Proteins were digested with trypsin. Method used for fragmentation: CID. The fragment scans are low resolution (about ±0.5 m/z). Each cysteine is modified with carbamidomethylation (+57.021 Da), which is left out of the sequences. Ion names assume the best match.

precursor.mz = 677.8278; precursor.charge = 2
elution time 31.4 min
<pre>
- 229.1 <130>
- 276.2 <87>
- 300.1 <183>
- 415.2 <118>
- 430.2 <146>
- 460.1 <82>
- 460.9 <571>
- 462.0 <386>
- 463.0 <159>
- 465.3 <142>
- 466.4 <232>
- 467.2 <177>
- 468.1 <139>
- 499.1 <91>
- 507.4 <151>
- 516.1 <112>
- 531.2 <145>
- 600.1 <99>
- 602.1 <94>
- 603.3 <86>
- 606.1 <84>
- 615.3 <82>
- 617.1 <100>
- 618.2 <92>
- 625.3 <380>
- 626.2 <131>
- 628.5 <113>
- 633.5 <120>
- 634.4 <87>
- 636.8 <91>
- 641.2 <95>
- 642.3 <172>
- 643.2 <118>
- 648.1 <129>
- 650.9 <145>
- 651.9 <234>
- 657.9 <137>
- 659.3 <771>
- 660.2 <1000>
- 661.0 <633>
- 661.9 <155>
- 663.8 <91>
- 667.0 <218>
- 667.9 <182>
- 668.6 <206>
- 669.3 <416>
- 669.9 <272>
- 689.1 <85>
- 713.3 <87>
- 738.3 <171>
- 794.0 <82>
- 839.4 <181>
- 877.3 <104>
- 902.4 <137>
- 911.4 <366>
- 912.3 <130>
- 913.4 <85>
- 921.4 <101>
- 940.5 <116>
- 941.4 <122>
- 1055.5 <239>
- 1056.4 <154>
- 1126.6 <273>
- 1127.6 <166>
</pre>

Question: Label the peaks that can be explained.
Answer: y2 +EK = 276.2, y5 +YSV = 625.3, y6 +I = 738.3, y7 +T = 839.4, y8 +T = 940.5, y9 +D = 1055.5, y10 +A = 1126.6, b2 +NN = 229.1, b3 +A = 300.1, b4 +D = 415.2, b5 +T = 516.1, b5-NH3 = 499.1, b7-NH3 = 713.3, parent-H2O(2+) = 669.3, y5 13C = 626.2, y9 13C = 1056.4, y10 13C = 1127.6

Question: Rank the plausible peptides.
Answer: NNADTTIYSVEK
Confidence: 99%